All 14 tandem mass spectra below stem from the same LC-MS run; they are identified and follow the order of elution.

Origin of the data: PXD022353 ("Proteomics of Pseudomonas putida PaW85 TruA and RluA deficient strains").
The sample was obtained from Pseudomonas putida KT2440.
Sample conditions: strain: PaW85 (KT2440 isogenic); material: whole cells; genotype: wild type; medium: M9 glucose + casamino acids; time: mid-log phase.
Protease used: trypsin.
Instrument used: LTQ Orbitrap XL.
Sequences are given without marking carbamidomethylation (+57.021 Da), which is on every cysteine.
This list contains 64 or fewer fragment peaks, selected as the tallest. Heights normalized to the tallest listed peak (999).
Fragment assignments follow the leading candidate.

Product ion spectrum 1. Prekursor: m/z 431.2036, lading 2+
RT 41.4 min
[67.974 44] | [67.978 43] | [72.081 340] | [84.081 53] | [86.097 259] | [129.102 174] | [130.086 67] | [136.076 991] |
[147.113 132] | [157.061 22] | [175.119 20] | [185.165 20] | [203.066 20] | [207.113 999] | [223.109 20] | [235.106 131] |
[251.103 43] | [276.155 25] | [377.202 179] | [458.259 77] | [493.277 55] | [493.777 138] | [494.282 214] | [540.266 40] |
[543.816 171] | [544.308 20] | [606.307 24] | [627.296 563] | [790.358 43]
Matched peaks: [(147.113, "y1"), (276.155, "y2"), (377.202, "y3"), (540.266, "y4"), (627.296, "y5"), (790.358, "y6"), (235.106, "b2"), (129.102, "y1-18"), (130.086, "y1-17"), (207.113, "a2"), (223.109, "int YS-28"), (251.103, "int YS"), (84.081, "K-17 immonium"), (136.076, "Y immonium")]
ID: AYSYTEK [0.99]
Mods: none
Elemental formula: C39H56N8O14
Order taken from the database: none

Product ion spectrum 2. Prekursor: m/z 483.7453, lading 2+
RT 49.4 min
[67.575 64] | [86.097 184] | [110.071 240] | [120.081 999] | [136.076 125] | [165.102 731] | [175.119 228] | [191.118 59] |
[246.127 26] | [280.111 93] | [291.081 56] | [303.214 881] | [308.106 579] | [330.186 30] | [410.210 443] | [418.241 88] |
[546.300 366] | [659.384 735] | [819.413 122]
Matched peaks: [(175.119, "y1"), (303.214, "y2"), (418.241, "y3"), (546.300, "y4"), (659.384, "y5"), (819.413, "y6"), (410.210, "y6^2"), (308.106, "b2"), (280.111, "a2"), (86.097, "L/I immonium"), (120.081, "F immonium")]
ID: FCIQDKR [0.99]
Mods: only the fixed ones
Elemental formula: C41H67N13O12S
Order taken from the database: none

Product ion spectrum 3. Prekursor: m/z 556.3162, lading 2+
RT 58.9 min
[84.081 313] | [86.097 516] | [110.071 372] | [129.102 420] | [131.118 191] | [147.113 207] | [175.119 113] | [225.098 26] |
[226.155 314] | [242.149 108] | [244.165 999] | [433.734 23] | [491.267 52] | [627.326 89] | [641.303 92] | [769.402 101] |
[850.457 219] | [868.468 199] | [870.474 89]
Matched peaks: [(147.113, "y1"), (244.165, "y2"), (870.474, "y7"), (242.149, "b2"), (641.303, "b5"), (769.402, "b6"), (868.468, "b7"), (129.102, "y1-18"), (226.155, "y2-18"), (491.267, "y8-17^2"), (850.457, "b7-18"), (84.081, "K-17 immonium"), (86.097, "L/I immonium"), (110.071, "H immonium")]
ID: LQDHFKVPK [0.99]
Mods: none
Elemental formula: C52H82N14O13
Order taken from the database: L1-Q2, D3-F5

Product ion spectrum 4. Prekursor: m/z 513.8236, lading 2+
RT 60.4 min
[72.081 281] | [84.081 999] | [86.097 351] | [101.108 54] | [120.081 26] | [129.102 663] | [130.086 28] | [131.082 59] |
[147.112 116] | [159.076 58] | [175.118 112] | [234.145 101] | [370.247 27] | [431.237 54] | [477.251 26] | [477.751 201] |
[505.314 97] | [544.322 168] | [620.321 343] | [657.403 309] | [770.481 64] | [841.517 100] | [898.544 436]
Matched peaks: [(175.118, "y1"), (431.237, "y4"), (544.322, "y5"), (657.403, "y6"), (770.481, "y7"), (841.517, "y8"), (898.544, "y9"), (370.247, "b4"), (101.108, "a1"), (505.314, "parent-17^2"), (84.081, "K-17 immonium"), (86.097, "L/I immonium")]
ID: KGAILINAAR [0.99]
Mods: none
Elemental formula: C45H83N15O12
Order taken from the database: N7-A9

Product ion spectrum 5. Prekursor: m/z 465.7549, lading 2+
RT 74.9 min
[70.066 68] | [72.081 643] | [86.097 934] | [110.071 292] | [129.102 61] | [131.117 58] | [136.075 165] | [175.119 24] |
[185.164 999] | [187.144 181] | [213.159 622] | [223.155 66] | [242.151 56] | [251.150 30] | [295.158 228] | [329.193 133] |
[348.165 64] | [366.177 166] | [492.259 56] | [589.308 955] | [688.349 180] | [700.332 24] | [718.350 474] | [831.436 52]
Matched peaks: [(175.119, "y1"), (329.193, "y3"), (492.259, "y4"), (589.308, "y5"), (295.158, "y5^2"), (718.350, "y6"), (831.436, "y7"), (213.159, "b2"), (185.164, "a2"), (70.066, "P immonium"), (72.081, "V immonium"), (86.097, "L/I immonium"), (136.075, "Y immonium")]
ID: VLEPYGPR [0.99]
Mods: none
Elemental formula: C43H67N11O12
Order taken from the database: G6-P7

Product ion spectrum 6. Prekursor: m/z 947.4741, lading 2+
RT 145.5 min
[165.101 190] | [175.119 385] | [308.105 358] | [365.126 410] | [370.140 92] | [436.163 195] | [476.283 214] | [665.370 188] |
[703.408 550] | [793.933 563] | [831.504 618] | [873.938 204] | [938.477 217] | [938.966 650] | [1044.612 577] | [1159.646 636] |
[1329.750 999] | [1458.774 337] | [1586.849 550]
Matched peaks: [(175.119, "y1"), (476.283, "y4"), (703.408, "y6"), (831.504, "y7"), (1044.612, "y9"), (1159.646, "y10"), (1329.750, "y12"), (665.370, "y12^2"), (1458.774, "y13"), (1586.849, "y15"), (793.933, "y15^2"), (873.938, "y16^2"), (308.105, "b2"), (365.126, "b3"), (436.163, "b4"), (938.477, "parent-18^2"), (938.966, "parent-17^2")]
ID: FCGAEGLDNVKNLSTLR [0.99]
Mods: only the fixed ones
Elemental formula: C80H132N24O27S
Order taken from the database: G6-L7, N9-V10, N12-L13, S14-L16

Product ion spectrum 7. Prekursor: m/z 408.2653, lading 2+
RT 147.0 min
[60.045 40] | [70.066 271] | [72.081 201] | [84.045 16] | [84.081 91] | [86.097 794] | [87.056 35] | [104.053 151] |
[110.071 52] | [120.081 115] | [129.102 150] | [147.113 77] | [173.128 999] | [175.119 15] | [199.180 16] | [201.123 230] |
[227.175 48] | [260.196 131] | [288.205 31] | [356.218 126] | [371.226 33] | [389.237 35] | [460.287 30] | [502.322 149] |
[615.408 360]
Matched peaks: [(147.113, "y1"), (260.196, "y2"), (389.237, "y3"), (502.322, "y4"), (615.408, "y5"), (201.123, "b2"), (129.102, "y1-18"), (371.226, "y3-18"), (60.045, "a1"), (173.128, "a2"), (199.180, "int LL-28"), (227.175, "int LL"), (356.218, "int LLE"), (84.045, "E-18 immonium"), (84.081, "K-17 immonium"), (86.097, "L/I immonium")]
ID: SLLLELK [0.99]
Mods: none
Elemental formula: C38H70N8O11
Order taken from the database: S1-L2

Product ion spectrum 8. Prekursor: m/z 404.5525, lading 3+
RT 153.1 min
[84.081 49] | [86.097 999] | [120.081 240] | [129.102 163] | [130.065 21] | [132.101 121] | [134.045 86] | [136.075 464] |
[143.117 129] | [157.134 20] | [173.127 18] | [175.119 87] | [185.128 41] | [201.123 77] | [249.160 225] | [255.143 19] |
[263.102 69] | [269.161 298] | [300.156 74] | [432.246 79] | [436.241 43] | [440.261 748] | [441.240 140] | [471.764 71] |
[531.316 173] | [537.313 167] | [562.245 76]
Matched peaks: [(175.119, "y1"), (440.261, "y4"), (537.313, "y5"), (269.161, "y5^2"), (263.102, "b2"), (562.245, "b5"), (255.143, "y2-17"), (157.134, "int LA-28"), (185.128, "int LA"), (300.156, "int DLA"), (86.097, "L/I immonium"), (120.081, "F immonium")]
ID: FDLADIPPAPR [0.99]
Mods: none
Elemental formula: C56H86N14O16
Order taken from the database: F1-D2, L3-D5, P8-P10

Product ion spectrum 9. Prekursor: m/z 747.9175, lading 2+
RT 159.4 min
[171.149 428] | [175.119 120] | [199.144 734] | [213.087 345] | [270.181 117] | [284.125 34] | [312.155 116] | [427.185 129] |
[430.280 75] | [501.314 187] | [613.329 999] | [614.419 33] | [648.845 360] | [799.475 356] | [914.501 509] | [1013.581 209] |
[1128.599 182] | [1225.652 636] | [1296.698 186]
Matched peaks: [(175.119, "y1"), (430.280, "y4"), (501.314, "y5"), (799.475, "y8"), (914.501, "y9"), (1013.581, "y10"), (1128.599, "y11"), (1225.652, "y12"), (613.329, "y12^2"), (1296.698, "y13"), (648.845, "y13^2"), (199.144, "b2"), (270.181, "b3"), (171.149, "a2"), (213.087, "int PD"), (284.125, "int APD"), (312.155, "int PDV"), (427.185, "int PDVD")]
ID: VVAPDVDGQLAALAR [0.99]
Mods: none
Elemental formula: C65H111N19O21
Order taken from the database: G8-L10, A12-A14

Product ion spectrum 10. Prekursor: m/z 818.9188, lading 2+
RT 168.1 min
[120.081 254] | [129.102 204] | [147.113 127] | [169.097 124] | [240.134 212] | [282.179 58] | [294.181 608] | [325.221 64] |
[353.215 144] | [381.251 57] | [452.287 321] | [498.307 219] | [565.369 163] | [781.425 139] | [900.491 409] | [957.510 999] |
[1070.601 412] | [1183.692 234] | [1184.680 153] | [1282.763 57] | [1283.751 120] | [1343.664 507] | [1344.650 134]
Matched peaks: [(147.113, "y1"), (294.181, "y2"), (498.307, "b4"), (781.425, "b7"), (1343.664, "b12"), (129.102, "y1-18"), (120.081, "F immonium")]
ID: LRLDAPDVNFSDFK [0.90]
Mods: none
Elemental formula: C74H113N19O23
Order taken from the database: L1-D4, A5-D7, V8-D12
Likely co-fragmented peptide: APAIVILGPGSLATAQR (2+), giving b2 169.097, b3 240.134, b5 452.287, b6 565.369, y9 900.491, y10 957.510, y11 1070.601, y12 1183.692

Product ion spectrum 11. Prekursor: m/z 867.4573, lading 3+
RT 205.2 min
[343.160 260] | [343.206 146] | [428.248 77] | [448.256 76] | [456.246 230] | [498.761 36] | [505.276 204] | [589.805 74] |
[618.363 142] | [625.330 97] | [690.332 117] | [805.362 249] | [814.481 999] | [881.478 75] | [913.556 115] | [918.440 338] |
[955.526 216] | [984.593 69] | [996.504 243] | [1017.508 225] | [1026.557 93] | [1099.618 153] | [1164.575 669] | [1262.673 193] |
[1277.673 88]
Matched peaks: [(448.256, "y4"), (505.276, "y5"), (618.363, "y6"), (814.481, "y8"), (913.556, "y9"), (984.593, "y10"), (1099.618, "y11"), (1262.673, "y12"), (881.478, "b8"), (996.504, "b9"), (498.761, "b9^2"), (589.805, "b11-18^2"), (625.330, "b12-18^2")]
ID: EQRPLSAVDISAAYDAVPVLGPGFK [0.90]
Mods: none
Elemental formula: C118H186N30O36
Order taken from the database: E1-V8, I10-A13, P18-V19, P22-K25

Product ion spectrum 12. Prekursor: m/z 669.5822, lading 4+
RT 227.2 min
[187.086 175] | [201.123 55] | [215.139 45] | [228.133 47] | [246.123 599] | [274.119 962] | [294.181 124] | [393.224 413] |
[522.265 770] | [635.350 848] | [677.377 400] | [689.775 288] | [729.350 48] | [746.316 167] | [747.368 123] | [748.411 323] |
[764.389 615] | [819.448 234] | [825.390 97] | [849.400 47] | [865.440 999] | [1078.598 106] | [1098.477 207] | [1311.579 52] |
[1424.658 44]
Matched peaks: [(393.224, "y3"), (522.265, "y4"), (635.350, "y5"), (764.389, "y6"), (865.440, "y7"), (274.119, "b2"), (849.400, "b15^2"), (747.368, "y6-17"), (246.123, "a2"), (201.123, "int VT"), (215.139, "int IT"), (228.133, "int LN")]
ID: SWLNVPHVTQFDSADITELEAFR [0.90]
Mods: none
Elemental formula: C121H179N31O38
Order taken from the database: S1-W2, L3-D15, A21-R23

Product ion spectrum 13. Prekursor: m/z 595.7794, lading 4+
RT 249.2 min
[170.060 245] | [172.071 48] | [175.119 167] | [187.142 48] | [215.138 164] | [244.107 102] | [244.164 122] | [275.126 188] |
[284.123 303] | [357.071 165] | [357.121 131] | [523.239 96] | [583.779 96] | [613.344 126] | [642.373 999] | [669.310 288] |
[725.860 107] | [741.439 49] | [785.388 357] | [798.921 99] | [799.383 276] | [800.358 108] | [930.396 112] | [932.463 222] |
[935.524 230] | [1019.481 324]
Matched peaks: [(175.119, "y1"), (613.344, "y4"), (785.388, "y6"), (932.463, "y7"), (1019.481, "y8"), (583.779, "y9^2"), (669.310, "y11^2"), (725.860, "y12^2"), (275.126, "b2"), (523.239, "b4"), (930.396, "b7"), (172.071, "int GN")]
ID: HHTFFEMLGNFSFGDYFKR [0.99]
Mods: none
Elemental formula: C113H150N28O28S
Order taken from the database: T3-F4, F5-M7, G9-N10, G14-D15, Y16-K18

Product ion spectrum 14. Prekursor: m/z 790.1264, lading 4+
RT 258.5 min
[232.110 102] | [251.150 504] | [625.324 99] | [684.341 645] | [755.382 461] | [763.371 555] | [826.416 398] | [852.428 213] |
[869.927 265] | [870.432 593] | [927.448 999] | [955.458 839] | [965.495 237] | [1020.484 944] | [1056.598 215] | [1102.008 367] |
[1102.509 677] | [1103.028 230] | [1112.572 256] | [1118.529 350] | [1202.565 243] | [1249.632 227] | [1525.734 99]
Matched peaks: [(852.428, "y7"), (965.495, "y8"), (1112.572, "y9"), (1249.632, "y10"), (625.324, "y10^2"), (1525.734, "y12"), (763.371, "y12^2"), (869.927, "y14^2"), (927.448, "y15^2"), (1020.484, "y16^2"), (1102.008, "y17^2"), (251.150, "b2"), (684.341, "b6"), (755.382, "b7"), (826.416, "b8"), (955.458, "b9"), (1118.529, "b10"), (1102.509, "y17^2 iso1")]
ID: LHTANFAAEYWDNVFEHFLEEYKAGR [0.99]
Mods: none
Elemental formula: C147H201N37O42
Order taken from the database: L1-H2, T3-F6, N13-V14, F15-E16, E20-R26